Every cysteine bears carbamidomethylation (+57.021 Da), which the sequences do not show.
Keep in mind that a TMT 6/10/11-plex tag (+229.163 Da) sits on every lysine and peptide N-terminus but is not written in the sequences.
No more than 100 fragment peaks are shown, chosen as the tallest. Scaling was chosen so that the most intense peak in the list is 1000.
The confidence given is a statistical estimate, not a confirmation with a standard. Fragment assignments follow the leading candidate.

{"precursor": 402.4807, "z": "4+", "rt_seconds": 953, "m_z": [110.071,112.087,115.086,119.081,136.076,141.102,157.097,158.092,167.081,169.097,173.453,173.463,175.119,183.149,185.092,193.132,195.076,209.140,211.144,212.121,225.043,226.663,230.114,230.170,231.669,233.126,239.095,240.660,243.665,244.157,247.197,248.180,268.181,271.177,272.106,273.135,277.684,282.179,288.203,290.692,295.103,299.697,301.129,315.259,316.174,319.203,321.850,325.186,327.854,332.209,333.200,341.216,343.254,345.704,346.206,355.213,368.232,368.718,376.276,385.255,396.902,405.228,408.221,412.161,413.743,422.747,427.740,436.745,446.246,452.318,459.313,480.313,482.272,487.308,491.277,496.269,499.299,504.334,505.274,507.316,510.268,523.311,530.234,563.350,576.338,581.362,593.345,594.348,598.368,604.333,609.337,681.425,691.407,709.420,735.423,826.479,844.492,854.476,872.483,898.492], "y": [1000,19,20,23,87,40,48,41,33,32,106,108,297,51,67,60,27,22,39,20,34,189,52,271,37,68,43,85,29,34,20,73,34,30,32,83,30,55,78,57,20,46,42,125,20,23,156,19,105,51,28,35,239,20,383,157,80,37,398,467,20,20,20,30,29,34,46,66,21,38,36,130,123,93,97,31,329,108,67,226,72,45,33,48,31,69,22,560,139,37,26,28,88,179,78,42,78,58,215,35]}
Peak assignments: 175.119 y1 | 288.203 y2 | 385.255 y3 | 193.132 y3^2 | 499.299 y4 | 598.368 y5 | 735.423 y6 | 898.492 y7 | 343.254 b1 | 480.313 b2 | 240.660 b2^2 | 581.362 b3 | 709.420 b4 | 355.213 b4^2 | 872.483 b5 | 436.745 b5^2 | 505.274 b6^2 | 408.221 b8^3 | 158.092 y1-NH3 | 271.177 y2-NH3 | 368.232 y3-NH3 | 482.272 y4-NH3 | 563.350 b3-H2O | 282.179 b3-H2O^2 | 691.407 b4-H2O | 346.206 b4-H2O^2 | 854.476 b5-H2O | 427.740 b5-H2O^2 | 496.269 b6-H2O^2 | 315.259 a1 | 452.318 a2 | 681.425 a4 | 844.492 a5 | 183.149 internal PL-CO | 211.144 internal PL | 230.114 internal TQ | 273.135 internal YH-CO | 301.129 internal YH | 325.186 internal NPL | 530.234 internal HTQY | 110.071 Imm-H | 112.087 Imm-R-NH3 | 136.076 Imm-Y | 230.170 whole tag
Best candidate: LHTQYHVNPLR - secure, 99%
Mods: only the fixed ones
Calculated mass: 1605.8942 Da
Bonds covered: 10 of 10

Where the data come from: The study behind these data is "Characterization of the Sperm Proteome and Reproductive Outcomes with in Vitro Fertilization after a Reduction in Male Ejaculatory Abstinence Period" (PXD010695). The biological source of the sample is Homo sapiens. The proteins were cleaved with trypsin. MS2 spectra: HCD, acquired on Orbitrap Fusion.